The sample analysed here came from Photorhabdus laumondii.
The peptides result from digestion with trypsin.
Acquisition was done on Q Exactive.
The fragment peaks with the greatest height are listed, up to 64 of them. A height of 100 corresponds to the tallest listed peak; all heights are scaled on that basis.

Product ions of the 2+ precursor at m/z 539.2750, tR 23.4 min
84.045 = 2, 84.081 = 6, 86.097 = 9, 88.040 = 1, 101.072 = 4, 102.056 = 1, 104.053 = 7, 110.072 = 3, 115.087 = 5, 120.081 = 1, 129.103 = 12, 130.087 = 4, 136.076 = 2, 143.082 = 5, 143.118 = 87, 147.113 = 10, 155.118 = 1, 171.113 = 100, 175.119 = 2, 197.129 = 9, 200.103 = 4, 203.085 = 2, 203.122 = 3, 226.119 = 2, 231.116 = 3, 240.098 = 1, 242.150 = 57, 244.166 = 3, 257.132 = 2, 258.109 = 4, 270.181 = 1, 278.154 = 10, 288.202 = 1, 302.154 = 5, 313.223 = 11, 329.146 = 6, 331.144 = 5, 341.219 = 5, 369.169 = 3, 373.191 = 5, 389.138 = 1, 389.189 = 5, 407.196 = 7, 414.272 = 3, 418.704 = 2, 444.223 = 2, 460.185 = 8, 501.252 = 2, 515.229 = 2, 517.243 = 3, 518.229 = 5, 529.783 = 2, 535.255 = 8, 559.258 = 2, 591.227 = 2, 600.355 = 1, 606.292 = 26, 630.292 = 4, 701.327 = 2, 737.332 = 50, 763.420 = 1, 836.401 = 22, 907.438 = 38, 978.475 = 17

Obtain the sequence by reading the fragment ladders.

Given a precursor m/z of 539.2750 and a charge of 2+, the neutral mass equals 1076.535 Da.

Take water plus a proton (19.018) as the start and read the y series from the C-terminus:
y1 147.113: +128.095 = K
y2 278.154: +131.041 = M
y3 407.196: +129.042 = E
y4 535.255: +128.059 = Q
y5 606.292: +71.037 = A
y6 737.332: +131.040 = M
y7 836.401: +99.069 = V
y8 907.438: +71.037 = A
y9 978.475: +71.037 = A
Subtracting the last y ion from MH+: 99.07 = V

b series, N-terminal end first, starting from the mass of a proton (1.007):
b2 171.113: +170.106 = a mass that would fit A + V, or G + L/I
b3 242.150: +71.037 = A
b4 341.219: +99.069 = V

Sequence matched: VAAVMAQEMK (theoretical mass 1076.536 Da).

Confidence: firm, 99%
Peak assignments:
immonium E-H2O: 84.045
immonium K-NH3: 84.081
immonium Q: 101.072
immonium E: 102.056
immonium M: 104.053
internal AA-CO: 115.087
y1-H2O: 129.103
y1-NH3: 130.087
internal AA: 143.082
a2: 143.118
y1: 147.113
b2: 171.113
internal AQ: 200.103
internal MA: 203.085
internal VM-CO: 203.122
internal VM: 231.116
internal QE-H2O: 240.098
b3: 242.150
internal QE: 258.109
y2: 278.154
internal AVM: 302.154
a4: 313.223
internal AQE: 329.146
internal MAQ: 331.144
b4: 341.219
y6²⁺: 369.169
internal AAVM: 373.191
y3-H2O: 389.189
y3: 407.196
y7²⁺: 418.704
internal MAQE: 460.185
y4-H2O: 517.243
y4-NH3: 518.229
y4: 535.255
y5: 606.292
y6: 737.332
y7: 836.401
y8: 907.438
y9: 978.475